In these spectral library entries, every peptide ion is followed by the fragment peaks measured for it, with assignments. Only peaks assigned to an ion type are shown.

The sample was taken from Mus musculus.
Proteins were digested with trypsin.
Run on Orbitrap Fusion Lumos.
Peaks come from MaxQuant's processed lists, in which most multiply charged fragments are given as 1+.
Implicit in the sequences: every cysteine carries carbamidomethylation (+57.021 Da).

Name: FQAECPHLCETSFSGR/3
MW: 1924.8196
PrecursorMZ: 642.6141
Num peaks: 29
158.092 3 y1-NH3
175.118 9 y1
207.125 3 int(PH-CO)
232.139 2 y2
235.119 11 int(PH)
259.108 8 b2-NH3
276.135 22 b2
290.080 3 int(EC)
319.176 3 y3
329.148 5 int(QAE)
361.120 4 int(AEC)
395.152 3 int(CPH)
466.244 4 y4
553.271 7 y5
637.290 7 y6-NH3
654.321 14 y6
716.810 3 y12-H2O++
765.354 4 y7-H2O
783.367 11 y7
943.395 54 y8
1056.478 50 y9
1193.537 60 y10
1290.591 95 y11
1450.622 23 y12
1561.647 9 y13-H2O
1579.664 9 y13
1650.702 100 y14
1760.738 12 y15-H2O
1761.736 47 y15-NH3
Reliability: near certain, 99%